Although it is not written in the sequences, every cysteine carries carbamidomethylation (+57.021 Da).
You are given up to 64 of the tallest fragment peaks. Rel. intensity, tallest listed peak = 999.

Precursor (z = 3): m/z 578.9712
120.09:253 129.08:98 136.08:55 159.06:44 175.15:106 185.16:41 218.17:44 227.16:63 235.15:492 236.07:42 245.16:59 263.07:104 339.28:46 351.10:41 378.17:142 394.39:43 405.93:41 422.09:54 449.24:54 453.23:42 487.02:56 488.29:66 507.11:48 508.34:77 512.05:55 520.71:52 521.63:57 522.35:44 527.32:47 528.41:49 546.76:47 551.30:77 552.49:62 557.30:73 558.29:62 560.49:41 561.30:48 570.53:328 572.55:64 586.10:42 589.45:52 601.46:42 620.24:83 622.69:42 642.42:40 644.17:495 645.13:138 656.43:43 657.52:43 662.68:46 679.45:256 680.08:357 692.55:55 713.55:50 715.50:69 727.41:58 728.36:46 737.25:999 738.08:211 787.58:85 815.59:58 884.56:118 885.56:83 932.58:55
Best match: DFDAFVRPPGLTPFR (confident)
Modified residues: none | Monoisotopic mass: 1733.8889 Da | Error: +1.6 ppm | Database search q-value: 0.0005 | Protein: AP2 domain transcription factor AP2XII-1 (AP2XII1, S8EQW3) | Observed mass: 1733.892 Da
Matched peaks: 120.09 Imm-F, 175.15 y1, 235.15 a2, 245.16 b2-H2O, 263.07 b2, 378.17 b3, 394.39 y7(2+), 449.24 b4, 570.53 y10(2+), 644.17 y11(2+), 679.45 y12(2+), 737.25 y13(2+), 787.58 y7, 884.56 y8, 885.56 y8 isotope

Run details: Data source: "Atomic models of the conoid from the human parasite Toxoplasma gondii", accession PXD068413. Sample organism: Toxoplasma gondii. Digested with trypsin. Run on Orbitrap Eclipse. Fragment masses are of low resolution, good to about 0.5 m/z.